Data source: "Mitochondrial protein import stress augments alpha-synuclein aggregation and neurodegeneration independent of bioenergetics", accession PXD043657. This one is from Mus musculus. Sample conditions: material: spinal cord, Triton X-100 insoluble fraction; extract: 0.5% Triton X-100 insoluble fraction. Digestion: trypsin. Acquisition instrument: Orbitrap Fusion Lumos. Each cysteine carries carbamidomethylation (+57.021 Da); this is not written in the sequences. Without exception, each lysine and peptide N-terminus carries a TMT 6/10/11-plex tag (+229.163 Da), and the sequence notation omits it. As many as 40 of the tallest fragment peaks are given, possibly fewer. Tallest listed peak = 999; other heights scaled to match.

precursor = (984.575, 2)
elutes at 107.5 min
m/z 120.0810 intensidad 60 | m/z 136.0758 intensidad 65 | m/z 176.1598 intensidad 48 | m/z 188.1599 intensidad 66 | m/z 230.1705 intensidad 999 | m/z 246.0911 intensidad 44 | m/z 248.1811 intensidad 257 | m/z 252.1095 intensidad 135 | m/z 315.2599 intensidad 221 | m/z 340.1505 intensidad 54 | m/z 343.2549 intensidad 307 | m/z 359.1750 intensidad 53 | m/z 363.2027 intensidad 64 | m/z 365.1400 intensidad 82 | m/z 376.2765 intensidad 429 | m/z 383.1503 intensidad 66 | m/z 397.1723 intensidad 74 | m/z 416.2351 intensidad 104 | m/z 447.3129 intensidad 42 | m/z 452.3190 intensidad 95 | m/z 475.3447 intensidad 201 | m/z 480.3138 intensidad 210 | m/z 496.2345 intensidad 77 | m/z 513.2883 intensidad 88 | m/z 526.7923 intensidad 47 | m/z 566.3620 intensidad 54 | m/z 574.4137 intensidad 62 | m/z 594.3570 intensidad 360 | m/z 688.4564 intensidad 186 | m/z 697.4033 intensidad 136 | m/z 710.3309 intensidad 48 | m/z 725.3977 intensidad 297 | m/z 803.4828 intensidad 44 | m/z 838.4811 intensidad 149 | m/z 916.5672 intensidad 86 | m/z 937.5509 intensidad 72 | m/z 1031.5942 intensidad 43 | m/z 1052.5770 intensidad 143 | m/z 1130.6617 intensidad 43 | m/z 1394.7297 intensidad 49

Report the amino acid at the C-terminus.
Lysine (K).

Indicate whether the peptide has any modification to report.
Negative.

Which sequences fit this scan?
LHNMIVDLDNVVK, secure

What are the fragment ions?
230.17 whole tag, 376.28 y1, 594.36 b3, 343.25 b1, 725.40 b4, 315.26 a1, 480.31 b2, 475.34 y2, 688.46 y4, 838.48 b5, 1052.58 b7, 697.40 a4, 252.11 int. HN, 452.32 a2, 916.57 y6, 496.23 int. HNMI, 937.55 b6, 383.15 int. HNM, 574.41 y3, 566.36 a3, 359.18 int. NMI, 1394.73 b10, 526.79 b7(2+), 803.48 y5, 246.09 int. NM, 1031.59 y7, 1130.66 y8

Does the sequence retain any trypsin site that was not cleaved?
Zero.